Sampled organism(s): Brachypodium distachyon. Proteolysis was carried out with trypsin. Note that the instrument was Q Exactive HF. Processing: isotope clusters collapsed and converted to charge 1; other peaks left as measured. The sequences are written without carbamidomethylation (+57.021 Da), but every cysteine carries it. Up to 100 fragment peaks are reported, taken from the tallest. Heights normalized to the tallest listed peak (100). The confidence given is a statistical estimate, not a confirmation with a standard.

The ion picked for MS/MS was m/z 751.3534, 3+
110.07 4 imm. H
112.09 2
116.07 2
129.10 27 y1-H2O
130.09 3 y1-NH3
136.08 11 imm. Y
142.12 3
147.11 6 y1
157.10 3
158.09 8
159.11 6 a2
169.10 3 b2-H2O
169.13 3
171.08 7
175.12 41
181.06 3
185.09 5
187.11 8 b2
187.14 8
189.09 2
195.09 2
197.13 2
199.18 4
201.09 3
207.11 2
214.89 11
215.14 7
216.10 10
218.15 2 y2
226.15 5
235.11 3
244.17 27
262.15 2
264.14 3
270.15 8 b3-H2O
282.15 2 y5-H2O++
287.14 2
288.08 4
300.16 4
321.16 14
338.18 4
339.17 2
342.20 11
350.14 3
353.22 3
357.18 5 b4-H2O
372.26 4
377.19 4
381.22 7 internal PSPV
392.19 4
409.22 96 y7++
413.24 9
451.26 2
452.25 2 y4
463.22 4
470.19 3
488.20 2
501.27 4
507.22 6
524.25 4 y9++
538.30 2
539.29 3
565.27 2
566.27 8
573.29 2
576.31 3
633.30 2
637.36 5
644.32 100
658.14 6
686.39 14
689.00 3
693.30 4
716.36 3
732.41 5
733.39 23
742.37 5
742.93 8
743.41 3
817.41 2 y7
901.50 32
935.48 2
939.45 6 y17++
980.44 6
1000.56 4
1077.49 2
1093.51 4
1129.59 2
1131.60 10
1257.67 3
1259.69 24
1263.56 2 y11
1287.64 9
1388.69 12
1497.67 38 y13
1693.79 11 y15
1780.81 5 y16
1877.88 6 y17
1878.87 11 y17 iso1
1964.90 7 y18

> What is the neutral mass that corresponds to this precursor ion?
2251.038 Da; that is (m/z − 1.00728) times 3.

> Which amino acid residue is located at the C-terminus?
K, lysine.

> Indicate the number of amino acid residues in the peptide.
Peptide length = 21 residues.

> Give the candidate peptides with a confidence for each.
VSTSPSPVPHDTDDVHEYAAK [99%]

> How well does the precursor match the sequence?
Computed m/z 751.3537, giving -0.4 ppm error.

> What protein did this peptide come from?
Peptidase M16C associated domain-containing protein (LOC100836872, I1IEX5), residues 87 to 107.

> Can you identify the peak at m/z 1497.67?
m/z 1497.67 corresponds to y13, i.e. the last 13 residues (PHDTDDVHEYAAK), charge 1+.